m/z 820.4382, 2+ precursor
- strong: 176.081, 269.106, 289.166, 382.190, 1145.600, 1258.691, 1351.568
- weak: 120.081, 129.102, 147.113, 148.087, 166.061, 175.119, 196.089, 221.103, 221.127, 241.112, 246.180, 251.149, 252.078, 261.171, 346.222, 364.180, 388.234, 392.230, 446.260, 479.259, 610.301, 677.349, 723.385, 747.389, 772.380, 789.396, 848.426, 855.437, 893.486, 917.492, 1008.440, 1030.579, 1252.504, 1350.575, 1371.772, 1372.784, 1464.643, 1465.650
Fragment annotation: y1 +K at 147.11; y2 +V at 246.18; y4 +AE at 446.26; y7 +ATE at 747.39; y9 +GI at 917.49; y10 +L at 1030.58; y11 +D at 1145.60; y12 +I at 1258.69; y13 +L at 1371.77; b2 +MH at 269.11; b3 +L at 382.19; b5 +ID at 610.30; b6 +L at 723.39; b8 +GI at 893.49; y1-H2O at 129.10; b3-H2O at 364.18; a2 at 241.11; int(HL) at 251.15; int(HLID) at 479.26; y13 isotope at 1372.78
Candidate: MHLIDLGIATEAEVK
Reliability: near certain, 99%
Close rivals: n/a
Elemental formula: C72H122N18O23S | Calculated monoisotopic mass: 1638.8651 Da | Mass error: -2.0 ppm | Matched intensity: 58% | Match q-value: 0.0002 | Measured neutral mass: 1638.862 Da | Residues whose order the peaks leave open: M1-H2, G7-I8, A9-E11, A12-E13

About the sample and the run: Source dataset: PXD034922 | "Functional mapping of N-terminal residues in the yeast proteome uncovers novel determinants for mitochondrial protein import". Sample source (organism): Saccharomyces cerevisiae. Experimental condition: strain: BY4741; material: cells; genotype: ARD1-protein A tagged; treatment: bait Ard1p (NatA); extract: IgG affinity purification of translating ribosomes (sel-TRAP). Digestion enzyme: trypsin. Which instrument and fragmentation? Q Exactive and HCD.